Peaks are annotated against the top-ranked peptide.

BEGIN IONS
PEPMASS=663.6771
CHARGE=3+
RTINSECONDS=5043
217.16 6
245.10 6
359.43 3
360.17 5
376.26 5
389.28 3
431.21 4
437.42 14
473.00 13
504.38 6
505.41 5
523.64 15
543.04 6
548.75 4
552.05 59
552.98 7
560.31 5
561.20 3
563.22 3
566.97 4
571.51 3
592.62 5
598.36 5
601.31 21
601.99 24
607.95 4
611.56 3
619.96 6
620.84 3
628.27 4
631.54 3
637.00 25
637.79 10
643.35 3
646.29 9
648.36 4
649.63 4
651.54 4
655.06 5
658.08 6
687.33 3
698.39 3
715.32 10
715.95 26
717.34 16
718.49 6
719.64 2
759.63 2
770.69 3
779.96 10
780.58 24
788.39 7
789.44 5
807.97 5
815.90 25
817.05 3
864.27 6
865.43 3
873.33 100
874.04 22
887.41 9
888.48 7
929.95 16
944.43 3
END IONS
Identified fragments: 376.26 = y(1) +K(tmt); 717.34 = y(4) +PDE; 873.33 = y(5) +R; 437.42 = y(5)^2; 552.05 = y(8)^2 +GTA; 601.31 = y(9)^2 +V; 715.32 = y(11)^2 +DI; 779.96 = y(12)^2 +E; 815.90 = y(13)^2 +A; 929.95 = y(15)^2 +LD; 245.10 = b(2) +ML; 360.17 = b(3) +D; 431.21 = b(4) +A; 560.31 = b(5) +E; 788.39 = b(7) +DI; 887.41 = b(8) +V; 637.00 = b(12)^2; 217.16 = a(2); 473.00 = b(9)^2 or y(6)^2; 523.64 = b(10)^2 or y(7)^2; 718.49 = y(4) iso1; 888.48 = b(8) iso1
Top candidate: MLDAEDIVGTARPDEK(tmt) (99%)
Modifications: a TMT 6/10/11-plex tag on K16 | Molecular formula: C81[13C]4H142N21[15N]O30S | Theoretical neutral mass: 1988.0087 Da | Precursor error: +0.4 ppm | Intensity explained: 60% | Backbone bonds with an ion: 10 of 15 | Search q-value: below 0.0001 | From protein: Alpha-actinin-1 (ACTN1, P12814) | Position in protein: 221-236 | Measured neutral mass: 1988.009 Da

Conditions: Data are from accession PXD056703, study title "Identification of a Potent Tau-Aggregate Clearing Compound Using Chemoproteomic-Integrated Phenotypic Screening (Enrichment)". Source organism: Homo sapiens. Sample conditions: strain: SH-SY5Y; material: cell lysate; extract: streptavidin enrichment of probe-labelled proteins. Enzyme used for proteolysis: trypsin. Instrument used: Orbitrap Fusion Lumos. Fragmentation used: CID. Fragments were measured at unit resolution, so match them within 0.5 m/z.